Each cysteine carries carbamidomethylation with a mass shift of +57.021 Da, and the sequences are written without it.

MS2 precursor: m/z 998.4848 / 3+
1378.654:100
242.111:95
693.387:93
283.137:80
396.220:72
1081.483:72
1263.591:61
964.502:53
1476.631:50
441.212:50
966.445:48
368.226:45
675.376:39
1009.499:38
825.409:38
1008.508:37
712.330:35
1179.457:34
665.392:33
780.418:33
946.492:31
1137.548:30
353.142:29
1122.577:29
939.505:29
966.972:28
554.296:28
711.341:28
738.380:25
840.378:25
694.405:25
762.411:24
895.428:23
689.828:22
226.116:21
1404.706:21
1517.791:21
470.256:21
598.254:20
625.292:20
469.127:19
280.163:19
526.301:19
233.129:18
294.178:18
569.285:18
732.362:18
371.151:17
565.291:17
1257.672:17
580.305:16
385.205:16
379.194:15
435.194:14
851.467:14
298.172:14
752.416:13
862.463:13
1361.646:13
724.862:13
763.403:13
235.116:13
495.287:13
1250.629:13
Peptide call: GPQLPTVSPSPPVM[Oxidation]IPTVPHAEYIEGS[Phospho]P
Assignment confidence: fairly confident
Alternatives: none
PTMs: oxidation on M14 and phosphorylation on S27 | Chemical formula: C132H206N31O44PS | Monoisotopic mass: 2992.4293 Da | Matched intensity: 64% | Organism: Rattus norvegicus | Residues the ladder does not order: G1-Q3, P5-V7, P9-S10, P11-V13, P16-V18, P19-I24, E25-P28
Ion assignments:
  226.116 internal-PQ
  235.116 internal-PH
  242.111 y_3-H3PO4
  280.163 internal-PTV-H2O
  283.137 b_3
  294.178 internal-PPV
  298.172 internal-PTV
  368.226 a_4
  371.151 y_4-H3PO4
  379.194 b_4-NH3
  385.205 internal-PTVS
  396.220 b_4
  435.194 internal-PHAE
  441.212 internal-PPVM[Oxidation]
  469.127 y_4
  554.296 internal-PPVM[Oxidation]I
  569.285 internal-PTVSPS
  598.254 internal-PHAEY
  625.292 internal-PSPPVM[Oxidation]
  665.392 a_7
  675.376 b_7-H2O
  689.828 y_13-H3PO4²⁺
  693.387 b_7
  711.341 internal-PHAEYI
  762.411 b_8-H2O
  780.418 b_8
  946.492 b_10-H2O
  964.502 b_10
  1081.483 y_10-H3PO4
  1179.457 y_10
  1257.672 b_13
  1378.654 y_13-H3PO4
  1404.706 b_14
  1476.631 y_13
  1517.791 b_15

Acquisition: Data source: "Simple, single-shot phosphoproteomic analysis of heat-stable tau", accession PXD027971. The study's record names Macaca mulatta and Rattus norvegicus. Proteolytic enzyme: trypsin. Instrument used: Q Exactive.